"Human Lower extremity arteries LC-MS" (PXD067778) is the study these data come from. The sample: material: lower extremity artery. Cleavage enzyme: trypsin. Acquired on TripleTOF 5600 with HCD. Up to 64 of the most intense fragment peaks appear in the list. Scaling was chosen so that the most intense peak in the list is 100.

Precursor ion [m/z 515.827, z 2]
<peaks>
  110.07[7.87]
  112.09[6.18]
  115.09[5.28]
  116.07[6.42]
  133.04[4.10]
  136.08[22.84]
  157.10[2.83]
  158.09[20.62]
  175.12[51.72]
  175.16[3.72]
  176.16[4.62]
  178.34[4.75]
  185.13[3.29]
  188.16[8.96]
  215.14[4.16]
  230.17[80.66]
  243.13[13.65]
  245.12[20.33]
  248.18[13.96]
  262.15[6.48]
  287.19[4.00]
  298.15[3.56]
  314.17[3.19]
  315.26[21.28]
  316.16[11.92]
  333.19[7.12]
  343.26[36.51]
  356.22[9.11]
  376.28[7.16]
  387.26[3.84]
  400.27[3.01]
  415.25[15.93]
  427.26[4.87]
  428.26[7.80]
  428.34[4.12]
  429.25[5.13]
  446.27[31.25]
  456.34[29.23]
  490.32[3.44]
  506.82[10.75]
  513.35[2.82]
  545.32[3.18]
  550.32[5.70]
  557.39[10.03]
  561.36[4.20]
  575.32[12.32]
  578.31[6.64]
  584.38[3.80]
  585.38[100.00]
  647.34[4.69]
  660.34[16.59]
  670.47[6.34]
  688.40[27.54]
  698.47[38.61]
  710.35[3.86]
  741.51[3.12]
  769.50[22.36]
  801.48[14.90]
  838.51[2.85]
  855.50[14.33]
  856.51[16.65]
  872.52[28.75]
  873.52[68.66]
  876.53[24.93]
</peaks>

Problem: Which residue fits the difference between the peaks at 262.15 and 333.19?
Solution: Delta = 71.04; match: alanine (A) (residue mass 71.04).

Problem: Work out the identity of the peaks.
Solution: 175.12 y1 +R, 262.15 y2 +S, 333.19 y3 +A, 446.27 y4 +I, 575.32 y5 +E, 688.40 y6 +I, 343.26 b1 +(tmt)-L, 456.34 b2 +I, 585.38 b3 +E, 698.47 b4 +I, 769.50 b5 +A, 158.09 y1-NH3, 245.12 y2-NH3, 316.16 y3-NH3, 428.26 y4-H2O, 315.26 a1, 428.34 a2, 557.39 a3, 670.47 a4, 741.51 a5, 506.82 prec-H2O++, 185.13 int(IA), 215.14 int(IE-CO), 243.13 int(IE), 314.17 int(EIA), 356.22 int(IEI), 427.26 int(IEIA), 112.09 imm. R-NH3, 230.17 cleaved tag

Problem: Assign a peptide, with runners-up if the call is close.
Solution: (tmt)-LIEIASR
Assignment confidence: firm, 99%

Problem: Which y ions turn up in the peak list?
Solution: y1, y2, y3, y4, y5 and y6.

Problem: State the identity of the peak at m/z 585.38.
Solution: m/z 585.38 is b3: the first 3 residues (LIE), charge 1+.

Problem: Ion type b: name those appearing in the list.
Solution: b1, b2, b3, b4 and b5.

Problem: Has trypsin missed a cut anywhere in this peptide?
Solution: Zero.